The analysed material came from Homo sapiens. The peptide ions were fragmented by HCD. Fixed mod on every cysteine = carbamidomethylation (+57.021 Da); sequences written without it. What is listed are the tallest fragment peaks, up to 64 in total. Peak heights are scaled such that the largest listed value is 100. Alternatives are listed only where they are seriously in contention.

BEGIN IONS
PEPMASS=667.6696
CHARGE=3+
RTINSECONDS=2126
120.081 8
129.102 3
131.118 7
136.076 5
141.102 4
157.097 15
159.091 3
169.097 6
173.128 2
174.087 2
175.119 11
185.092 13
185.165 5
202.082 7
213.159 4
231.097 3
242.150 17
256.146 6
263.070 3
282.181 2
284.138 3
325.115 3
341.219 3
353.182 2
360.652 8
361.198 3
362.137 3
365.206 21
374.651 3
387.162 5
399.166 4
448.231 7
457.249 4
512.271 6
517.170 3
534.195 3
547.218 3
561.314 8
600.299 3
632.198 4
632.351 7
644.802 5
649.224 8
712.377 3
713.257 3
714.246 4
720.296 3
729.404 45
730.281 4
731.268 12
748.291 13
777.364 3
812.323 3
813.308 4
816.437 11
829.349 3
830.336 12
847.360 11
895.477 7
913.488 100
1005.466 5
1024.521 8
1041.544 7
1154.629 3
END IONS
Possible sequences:
* NSNAM[Oxidation]DVVLQPSPALSWR (confidence 99%)
Modifications: oxidation on M5; Monoisotopic mass: 1999.9786 Da; Precursor mass error: +4.2 ppm; Intensity explained: 83%; Protein: Lysosomal alpha-glucosidase (GAA, P10253); Position in protein: 314-331; Species: Homo sapiens; Measured neutral mass: 1999.987 Da
Peak assignments: 913.488 y8 | 729.404 y6 | 365.206 y6^2+ | 242.150 int. LQ | 157.097 int. PS-CO | 185.092 int. PS | 748.291 b7 | 830.336 b8-NH3 | 731.268 b7-NH3 | 816.437 y7 | 175.119 y1 | 847.360 b8 | 561.314 y4 | 649.224 b6 | 1024.521 y9-NH3 | 895.477 y8-H2O | 448.231 y3 | 632.351 y5 | 202.082 b2 | 1041.544 y9 | 169.097 int. PA | 512.271 y9-H2O^2+ | 185.165 int. VL-CO | 387.162 b4 | 213.159 int. VL | 141.102 int. PA-CO | 457.249 y8^2+ | 730.281 b7-H2O | 632.198 b6-NH3 | 362.137 int. M[Oxidation]DV | 829.349 b8-H2O | 263.070 int. M[Oxidation]D | 517.170 b5-NH3 | 159.091 imm W | 1154.629 y10 | 361.198 y2 | 720.296 a7 | 712.377 y6-NH3 | 341.219 int. VLQ | 534.195 b5 | 353.182 int. PSPA | 174.087 a2 | 282.181 int. PAL